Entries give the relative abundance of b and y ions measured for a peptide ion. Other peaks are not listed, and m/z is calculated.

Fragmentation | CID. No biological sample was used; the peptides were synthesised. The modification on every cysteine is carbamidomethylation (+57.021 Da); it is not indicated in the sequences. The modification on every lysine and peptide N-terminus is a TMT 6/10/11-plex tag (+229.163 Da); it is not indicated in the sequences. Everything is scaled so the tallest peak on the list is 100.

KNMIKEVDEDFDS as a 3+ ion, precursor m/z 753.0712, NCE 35
351.239;12 b2++
416.759;25 b3++
473.301;25 b4++
651.930;25 b5++
701.471;75 b2
716.452;62 b6++
765.986;25 b7++
823.499;87 b8++
888.021;25 b9++
945.596;100 b4
1019.068;25 b11++

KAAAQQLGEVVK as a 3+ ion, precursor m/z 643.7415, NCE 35
294.218;1 b1++
329.736;3 b2++
365.255;8 b3++
376.276;26 y1
400.773;6 b4++
464.803;25 b5++
475.344;49 y2
528.832;88 b6++
574.413;28 y3
585.374;100 b7++
587.428;2 b1
613.885;28 b8++
658.465;1 b2
678.406;87 b9++
703.455;14 y4
727.940;40 b10++
729.502;3 b3
760.477;66 y5
777.474;16 b11++
800.539;5 b4
873.561;18 y6
928.598;6 b5
1001.619;4 y7
1056.657;3 b6
1200.715;1 y9

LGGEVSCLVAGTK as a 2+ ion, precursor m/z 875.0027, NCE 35
343.254;19 b1
376.276;30 y1
400.276;11 b2
457.297;11 b3
477.323;18 y2
534.345;74 y3
586.340;73 b4
605.382;100 y4
685.408;44 b5
703.879;2 y12++
704.450;44 y5
772.440;24 b6
817.534;23 y6
932.471;27 b7
977.565;21 y7
1045.555;47 b8
1064.597;56 y8
1144.623;75 b9
1163.666;35 y9
1215.661;50 b10
1272.682;12 b11
1292.708;7 y10
1349.730;10 y11
1373.730;16 b12
1406.751;42 y12

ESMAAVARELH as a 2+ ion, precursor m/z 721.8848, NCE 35
269.161;6 y2
359.213;26 b1
398.203;2 y3
446.245;19 b2
523.287;39 b8++
542.782;1 y10++
554.305;5 y4
577.285;24 b3
587.808;61 b9++
625.342;16 y5
644.350;100 b10++
648.322;55 b4
795.447;23 y7
818.428;43 b6
866.484;25 y8
889.465;21 b7
997.525;14 y9
1045.566;5 b8
1084.557;38 y10
1174.609;8 b9
1287.693;44 b10

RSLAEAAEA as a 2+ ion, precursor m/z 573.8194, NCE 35
329.216;3 b4++
386.271;1 b1
393.737;24 b5++
429.256;21 b6++
464.774;40 b7++
473.303;2 b2
529.296;100 b8++
586.387;1 b3
657.424;3 b4
786.467;7 b5
857.504;10 b6
928.541;14 b7

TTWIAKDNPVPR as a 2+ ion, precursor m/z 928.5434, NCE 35
272.172;2 y2
331.218;8 b1
432.266;4 b2
468.293;8 y4
563.333;1 y8++
580.366;2 b6++
582.336;89 y5
618.345;8 b3
619.875;3 y9++
637.879;8 b7++
694.901;7 b8++
697.363;6 y6
712.914;2 y10++
731.429;39 b4
743.427;10 b9++
763.438;4 y11++
792.961;13 b10++
802.466;5 b5
841.488;6 b11++
1054.621;6 y7
1125.658;15 y8
1159.724;6 b6
1238.742;7 y9
1274.751;100 b7
1388.794;9 b8
1424.821;6 y10
1525.869;7 y11
1584.915;4 b10
1681.968;2 b11

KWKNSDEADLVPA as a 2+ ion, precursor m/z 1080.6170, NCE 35
723.937;11 b6++
788.459;2 b7++
823.977;1 b8++
881.491;35 b9++
938.033;35 b10++
987.567;100 b11++
1036.093;3 b12++

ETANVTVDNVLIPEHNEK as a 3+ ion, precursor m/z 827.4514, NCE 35
359.213;1 b1
376.276;4 y1
378.714;7 y4++
460.260;1 b2
491.761;21 y6++
505.318;4 y2
531.298;2 b3
548.303;6 y7++
604.845;3 y8++
619.361;11 y3
645.341;6 b4
711.401;2 y10++
744.409;17 b5
756.420;6 y4
845.457;8 b6
885.463;3 y5
944.525;7 b7
982.516;100 y6
988.518;1 b16++
1053.039;2 b17++
1059.552;8 b8
1061.571;2 y17++
1095.600;9 y7
1173.595;5 b9
1208.684;6 y8
1272.663;5 b10
1385.747;6 b11
1498.831;10 b12

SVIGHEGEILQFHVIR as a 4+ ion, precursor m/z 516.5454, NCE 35
175.119;12 y1
262.669;19 y4++
267.157;2 y6+++
288.203;18 y2
304.852;4 y7+++
317.202;5 b1
336.203;10 y5++
342.547;2 y8+++
362.221;61 b5++
385.561;4 y9+++
387.271;40 y3
400.232;9 y6++
404.568;5 y10+++
416.271;22 b2
426.742;74 b6++
447.582;8 y11+++
455.253;26 b7++
456.774;22 y7++
493.269;55 y12+++
519.775;15 b8++
524.330;47 y4
529.355;23 b3
549.970;17 y14+++
559.637;28 b13+++
576.317;100 b9++
577.838;25 y9++
582.993;13 y15+++
586.376;81 b4
592.660;19 b14+++
606.348;65 y10++
630.354;10 b15+++
632.859;44 b10++
670.870;26 y11++
671.399;86 y5
696.888;69 b11++
723.435;9 b5
739.399;4 y12++
767.910;4 y13++
770.422;19 b12++
799.457;30 y6
824.452;2 y14++
838.952;1 b13++
852.478;2 b6
873.986;3 y15++
909.499;1 b7
912.541;9 y7
1025.625;2 y8
1038.542;2 b8

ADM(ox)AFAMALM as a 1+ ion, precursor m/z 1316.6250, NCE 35
416.234;9 b2
563.270;3 b3
634.307;5 b4
781.375;14 b5
852.412;27 b6
901.398;1 y8
983.453;47 b7
1054.490;77 b8
1167.574;100 b9

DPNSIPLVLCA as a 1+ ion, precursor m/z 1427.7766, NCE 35
556.293;9 b3
643.325;38 b4
672.375;19 y6
756.409;100 b5
785.459;1 y7
853.462;8 b6
966.546;42 b7
1065.614;75 b8
1083.587;18 y10
1178.698;45 b9
1338.729;17 b10

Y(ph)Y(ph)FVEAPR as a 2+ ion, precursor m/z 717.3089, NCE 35
272.172;34 y2
343.209;70 y3
359.698;7 y6++
472.251;32 y4
473.200;15 b1
571.320;8 y5
863.298;15 b3
961.418;15 y7
962.366;37 b4
1091.409;100 b5
1162.446;52 b6
1259.499;10 b7

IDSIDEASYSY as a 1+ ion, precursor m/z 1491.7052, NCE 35
458.281;29 b2
545.313;16 b3
658.397;16 b4
773.424;100 b5
902.467;50 b6
973.504;50 b7
1060.536;30 b8
1223.599;17 b9
1310.631;17 b10